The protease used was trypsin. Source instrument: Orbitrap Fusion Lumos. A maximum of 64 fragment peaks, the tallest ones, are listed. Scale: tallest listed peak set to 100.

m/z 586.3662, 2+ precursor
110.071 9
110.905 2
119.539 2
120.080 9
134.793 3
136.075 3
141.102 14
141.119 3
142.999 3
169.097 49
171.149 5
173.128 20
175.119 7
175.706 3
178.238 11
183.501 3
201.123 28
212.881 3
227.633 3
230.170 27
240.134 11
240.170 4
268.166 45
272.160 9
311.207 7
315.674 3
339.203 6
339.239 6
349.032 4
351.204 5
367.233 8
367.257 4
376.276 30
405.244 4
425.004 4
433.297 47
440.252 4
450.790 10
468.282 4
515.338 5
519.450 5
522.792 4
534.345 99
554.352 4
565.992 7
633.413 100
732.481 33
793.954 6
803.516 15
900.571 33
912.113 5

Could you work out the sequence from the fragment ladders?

Precursor (2+) at m/z 586.3662: neutral mass 1170.718 Da.

In the y series, reading runs from the C-terminus and begins at water plus a proton (19.018):
y1 376.276: +357.258 = K(+229.16)
y2 433.297: +57.021 = G
y3 534.345: +101.048 = T
y4 633.413: +99.068 = V
y5 732.481: +99.068 = V
y6 803.516: +71.035 = A
y7 900.571: +97.055 = P
Last y ion to whole peptide (MH+): 271.15 = a gap (residues unknown)

From the N-terminus, the b series, with one proton (1.007) as its origin:
b2 201.123: +200.116 = tentatively L/I + S, or T + V, order unknown
b3 272.160: +71.037 = A
b5 440.252: +168.092 = tentatively A + P, order unknown

Putting the steps together: [gap 200.116]APAVVTGK[TMT6plex]. This is not a full sequence.

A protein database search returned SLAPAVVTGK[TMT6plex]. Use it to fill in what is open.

Gap 200.116 -> SL (200.116)
Peptide mass: 1170.718 Da (calculated).

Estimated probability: 0.99
Identified fragments: 376.276: y1; 433.297: y2; 534.345: y3; 633.413: y4; 732.481: y5; 803.516: y6; 900.571: y7; 450.790: y7++; 201.123: b2; 272.160: b3; 440.252: b5; 351.204: b4-H2O; 173.128: a2; 141.102: int AP-CO; 169.097: int AP; 240.134: int APA; 268.166: int PAV; 339.203: int APAV; 367.233: int PAVV; 468.282: int PAVVT; 230.170: whole tag